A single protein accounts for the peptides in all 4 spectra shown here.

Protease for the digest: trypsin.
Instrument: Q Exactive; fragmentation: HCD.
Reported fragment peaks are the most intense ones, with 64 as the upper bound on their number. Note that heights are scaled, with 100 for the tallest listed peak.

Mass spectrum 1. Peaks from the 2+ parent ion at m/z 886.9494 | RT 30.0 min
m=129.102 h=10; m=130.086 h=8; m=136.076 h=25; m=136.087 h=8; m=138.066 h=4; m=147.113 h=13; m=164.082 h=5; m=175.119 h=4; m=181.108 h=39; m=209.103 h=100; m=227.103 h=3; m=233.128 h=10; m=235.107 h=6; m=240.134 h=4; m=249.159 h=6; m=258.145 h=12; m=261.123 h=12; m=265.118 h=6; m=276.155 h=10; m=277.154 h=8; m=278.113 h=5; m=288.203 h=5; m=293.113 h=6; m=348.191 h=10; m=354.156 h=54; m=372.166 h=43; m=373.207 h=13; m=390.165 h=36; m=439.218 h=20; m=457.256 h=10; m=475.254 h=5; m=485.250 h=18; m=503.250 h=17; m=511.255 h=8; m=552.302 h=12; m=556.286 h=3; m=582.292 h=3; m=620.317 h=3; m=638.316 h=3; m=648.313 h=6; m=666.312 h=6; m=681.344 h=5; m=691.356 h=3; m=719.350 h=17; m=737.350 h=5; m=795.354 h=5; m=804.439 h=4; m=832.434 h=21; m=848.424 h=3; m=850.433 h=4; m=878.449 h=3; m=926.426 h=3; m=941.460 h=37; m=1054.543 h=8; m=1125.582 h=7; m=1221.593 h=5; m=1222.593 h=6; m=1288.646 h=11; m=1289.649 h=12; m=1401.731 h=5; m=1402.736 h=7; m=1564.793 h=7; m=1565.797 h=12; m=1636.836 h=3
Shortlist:
#1 HAYIYALPYEIYEK: confident, 99%
Fragment matches: 129.10 is y1-H2O; 130.09 is y1-NH3; 136.08 is Imm-Y; 147.11 is y1; 181.11 is a2; 209.10 is b2; 233.13 is internal-PY-CO; 235.11 is internal-AY; 249.16 is internal-YI-CO; 258.15 is y2-H2O; 261.12 is internal-PY; 265.12 is internal-YE-CO; 276.16 is y2; 277.15 is internal-YI; 293.11 is internal-YE; 348.19 is internal-AYI; 354.16 is b3-H2O; 372.17 is b3; 390.17 is internal-PYE; 439.22 is y3; 457.26 is a4; 485.25 is b4; 503.25 is internal-LPYE; 511.26 is internal-AYIY; 552.30 is y4; 620.32 is a5; 648.31 is b5; 666.31 is internal-PYEIY; 681.34 is y5; 691.36 is a6; 719.35 is b6; 795.35 is internal-PYEIYE; 804.44 is a7; 832.43 is b7; 941.46 is y7; 1054.54 is y8; 1125.58 is y9; 1221.59 is b10; 1222.59 is b10+i; 1288.65 is y10; 1289.65 is y10+i; 1401.73 is y11; 1402.74 is y11+i; 1564.79 is y12; 1565.80 is y12+i

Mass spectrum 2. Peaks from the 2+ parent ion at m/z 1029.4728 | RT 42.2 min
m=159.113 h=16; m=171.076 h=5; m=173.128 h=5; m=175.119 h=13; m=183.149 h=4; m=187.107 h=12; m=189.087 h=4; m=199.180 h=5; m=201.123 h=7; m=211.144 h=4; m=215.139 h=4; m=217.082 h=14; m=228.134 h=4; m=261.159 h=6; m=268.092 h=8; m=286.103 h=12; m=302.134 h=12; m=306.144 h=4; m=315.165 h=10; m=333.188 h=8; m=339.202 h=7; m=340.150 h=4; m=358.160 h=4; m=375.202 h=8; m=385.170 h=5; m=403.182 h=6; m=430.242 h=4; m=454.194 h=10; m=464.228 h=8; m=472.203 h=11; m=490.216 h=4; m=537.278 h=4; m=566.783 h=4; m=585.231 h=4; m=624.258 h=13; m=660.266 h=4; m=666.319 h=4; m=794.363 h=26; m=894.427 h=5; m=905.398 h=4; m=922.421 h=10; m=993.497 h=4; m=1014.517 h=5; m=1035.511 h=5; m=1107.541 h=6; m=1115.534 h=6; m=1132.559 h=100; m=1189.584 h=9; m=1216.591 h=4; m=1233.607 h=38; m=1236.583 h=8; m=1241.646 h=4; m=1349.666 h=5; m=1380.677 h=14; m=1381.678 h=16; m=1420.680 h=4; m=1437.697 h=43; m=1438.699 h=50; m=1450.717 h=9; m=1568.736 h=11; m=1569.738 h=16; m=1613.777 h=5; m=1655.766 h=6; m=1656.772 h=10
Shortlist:
#1 SVDTSMGFTPLQGLC[Carbamidomethyl]MGTR: confident, 99%
Fragment matches: 159.11 is a2; 171.08 is internal-TS-H2O; 175.12 is y1; 183.15 is internal-PL-CO; 187.11 is b2; 189.09 is internal-TS; 211.14 is internal-PL; 217.08 is internal-DT; 302.13 is b3; 306.14 is internal-GFT; 333.19 is y3; 339.20 is internal-PLQ; 385.17 is b4-H2O; 403.18 is b4; 464.23 is y4; 472.20 is b5-H2O; 490.22 is b5; 566.78 is y10^2; 624.26 is y5; 660.27 is b7-H2O; 794.36 is y7; 905.40 is y8-NH3; 922.42 is y8; 1035.51 is y9; 1115.53 is y10-NH3; 1132.56 is y10; 1216.59 is y11-NH3; 1233.61 is y11; 1380.68 is y12; 1381.68 is y12+i; 1420.68 is y13-NH3; 1437.70 is y13; 1438.70 is y13+i; 1568.74 is y14; 1569.74 is y14+i; 1655.77 is y15; 1656.77 is y15+i
Another precursor seems to contribute: TVNMYTLENVEVEFNTR/2 at m/z 1029.99, with 201.12 is b2; 315.17 is b3; 537.28 is y4; 666.32 is y5; 894.43 is y7; 993.50 is y8; 1107.54 is y9; 1236.58 is y10; 1349.67 is y11; 1450.72 is y12; 1613.78 is y13

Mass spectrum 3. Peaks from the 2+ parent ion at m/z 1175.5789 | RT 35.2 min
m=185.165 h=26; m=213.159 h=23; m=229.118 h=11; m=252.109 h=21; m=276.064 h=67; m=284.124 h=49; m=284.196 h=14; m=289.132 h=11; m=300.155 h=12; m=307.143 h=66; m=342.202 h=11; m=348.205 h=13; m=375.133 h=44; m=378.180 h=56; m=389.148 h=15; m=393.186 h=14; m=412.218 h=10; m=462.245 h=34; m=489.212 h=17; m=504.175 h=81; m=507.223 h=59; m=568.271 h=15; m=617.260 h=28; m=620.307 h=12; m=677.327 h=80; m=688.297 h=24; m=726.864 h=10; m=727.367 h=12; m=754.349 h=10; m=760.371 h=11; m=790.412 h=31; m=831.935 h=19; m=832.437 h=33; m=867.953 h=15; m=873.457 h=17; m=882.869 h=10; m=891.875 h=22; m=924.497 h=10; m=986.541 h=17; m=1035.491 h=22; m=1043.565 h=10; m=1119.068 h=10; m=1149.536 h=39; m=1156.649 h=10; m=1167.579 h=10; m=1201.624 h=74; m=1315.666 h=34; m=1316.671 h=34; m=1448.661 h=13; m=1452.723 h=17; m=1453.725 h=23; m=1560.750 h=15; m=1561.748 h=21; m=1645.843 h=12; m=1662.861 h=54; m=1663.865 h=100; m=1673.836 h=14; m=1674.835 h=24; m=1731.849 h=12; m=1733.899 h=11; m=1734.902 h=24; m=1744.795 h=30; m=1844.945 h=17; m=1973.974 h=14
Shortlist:
#1 DC[Carbamidomethyl]VELAPLHNPSNIIGIEAC[Carbamidomethyl]K: confident, 99%
Fragment matches: 229.12 is internal-VE; 252.11 is internal-HN; 276.06 is b2; 284.20 is internal-IIG; 289.13 is y2-H2O; 300.16 is internal-GIE; 307.14 is y2; 342.20 is internal-VEL; 348.21 is internal-PLH; 375.13 is b3; 378.18 is y3; 389.15 is internal-C[Carbamidomethyl]VE; 412.22 is internal-PSNI; 462.25 is internal-PLHN; 489.21 is y4-H2O; 504.18 is b4; 507.22 is y4; 617.26 is b5; 620.31 is y5; 677.33 is y6; 688.30 is b6; 726.86 is y13^2; 727.37 is y13^2+i; 790.41 is y7; 831.94 is y15^2; 832.44 is y15^2+i; 1035.49 is b9; 1149.54 is b10; 1201.62 is y11; 1315.67 is y12; 1316.67 is y12+i; 1452.72 is y13; 1453.73 is y13+i; 1560.75 is b14; 1561.75 is b14+i; 1645.84 is y15-NH3; 1662.86 is y15; 1663.87 is y15+i; 1673.84 is b15; 1674.84 is b15+i; 1733.90 is y16

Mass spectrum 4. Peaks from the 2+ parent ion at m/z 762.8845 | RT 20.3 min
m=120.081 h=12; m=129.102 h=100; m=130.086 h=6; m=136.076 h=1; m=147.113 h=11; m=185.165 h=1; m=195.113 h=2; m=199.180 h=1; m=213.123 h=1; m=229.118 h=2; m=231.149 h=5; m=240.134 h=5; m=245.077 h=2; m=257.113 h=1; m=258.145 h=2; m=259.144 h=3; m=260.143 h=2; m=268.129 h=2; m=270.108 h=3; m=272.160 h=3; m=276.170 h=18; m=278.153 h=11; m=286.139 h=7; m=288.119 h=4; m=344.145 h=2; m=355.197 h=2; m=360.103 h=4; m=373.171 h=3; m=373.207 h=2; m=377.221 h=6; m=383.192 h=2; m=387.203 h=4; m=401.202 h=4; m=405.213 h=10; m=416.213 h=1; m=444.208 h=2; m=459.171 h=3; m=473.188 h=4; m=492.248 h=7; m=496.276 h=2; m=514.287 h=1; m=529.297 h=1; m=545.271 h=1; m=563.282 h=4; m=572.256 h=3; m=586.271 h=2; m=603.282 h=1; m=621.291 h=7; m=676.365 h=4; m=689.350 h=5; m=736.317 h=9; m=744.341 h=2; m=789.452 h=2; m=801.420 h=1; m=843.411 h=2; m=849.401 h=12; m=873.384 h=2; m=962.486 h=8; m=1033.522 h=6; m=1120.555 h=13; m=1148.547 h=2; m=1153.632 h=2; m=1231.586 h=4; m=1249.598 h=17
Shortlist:
#1 FKESAIIDEDVMK: confident, 99%
Fragment matches: 120.08 is Imm-F; 129.10 is y1-H2O; 130.09 is y1-NH3; 147.11 is y1; 229.12 is internal-ID; 240.13 is internal-KE-H2O; 245.08 is internal-DE; 258.15 is internal-KE; 259.14 is b2-NH3; 260.14 is y2-H2O; 270.11 is internal-ESA-H2O; 272.16 is internal-SAI; 276.17 is b2; 278.15 is y2; 288.12 is internal-ESA; 344.15 is internal-EDV; 360.10 is internal-DED; 377.22 is y3; 387.20 is b3-H2O; 401.20 is internal-ESAI; 405.21 is b3; 416.21 is internal-KESA; 459.17 is internal-DEDV; 473.19 is internal-IDED; 492.25 is b4; 545.27 is b5-H2O; 563.28 is b5; 603.28 is y5-H2O; 621.29 is y5; 676.37 is b6; 689.35 is y12^2; 736.32 is y6; 789.45 is b7; 849.40 is y7; 962.49 is y8; 1033.52 is b9; 1120.56 is y10; 1148.55 is b10; 1231.59 is y11-H2O; 1249.60 is y11

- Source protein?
  Acetate kinase (ackA, O52594, Acetivibrio thermocellus).

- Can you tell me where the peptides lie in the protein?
  FKESAIIDEDVMK (99-111), DCVELAPLHNPSNIIGIEACK (115-135), HAYIYALPYEIYEK (158-171), SVDTSMGFTPLQGLCMGTR (223-241).

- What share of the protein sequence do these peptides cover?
  They cover 67 of 399 residues (17%).